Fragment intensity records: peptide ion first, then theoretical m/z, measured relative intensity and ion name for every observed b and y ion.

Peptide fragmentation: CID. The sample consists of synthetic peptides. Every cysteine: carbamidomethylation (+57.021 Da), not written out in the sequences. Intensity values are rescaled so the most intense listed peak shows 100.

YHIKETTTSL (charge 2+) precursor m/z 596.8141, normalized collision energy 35
219.134 [12] y2
301.130 [85] b2
320.182 [5] y3
336.179 [1] b5++
386.703 [1] b6++
414.214 [46] b3
421.229 [6] y4
437.227 [2] b7++
487.751 [12] b8++
515.282 [49] y9++
522.277 [44] y5
531.267 [28] b9++
542.309 [4] b4
651.320 [3] y6
671.351 [5] b5
772.399 [14] b6
779.415 [49] y7
873.446 [13] b7
892.499 [100] y8
974.494 [25] b8
1029.557 [1] y9
1061.526 [3] b9

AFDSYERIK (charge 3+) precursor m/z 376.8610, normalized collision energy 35
147.113 [1] y1
208.653 [1] y3++
219.113 [8] b2
260.197 [1] y2
273.174 [1] y4++
334.140 [1] b3
354.706 [1] y5++
398.222 [5] y6++
416.298 [1] y3
421.172 [1] b4
435.193 [1] b7++
455.735 [100] y7++
491.735 [1] b8++
529.269 [24] y8++
545.341 [1] y4
584.235 [1] b5
708.404 [1] y5
713.278 [1] b6
795.436 [1] y6
869.379 [1] b7
910.463 [1] y7

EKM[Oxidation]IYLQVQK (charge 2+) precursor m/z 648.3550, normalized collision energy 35
258.145 [15] b2
275.171 [11] y2
308.195 [1] y5++
341.167 [6] b5++
374.240 [21] y3
405.180 [12] b3
446.269 [1] y7++
461.739 [1] b7++
502.298 [46] y4
511.273 [4] b8++
518.264 [10] b4
519.786 [9] y8++
575.302 [3] b9++
583.834 [45] y9++
615.382 [64] y5
681.328 [6] b5
778.446 [100] y6
794.412 [9] b6
891.530 [67] y7
922.470 [8] b7
1021.539 [11] b8
1038.565 [79] y8
1149.597 [13] b9
1166.660 [1] y9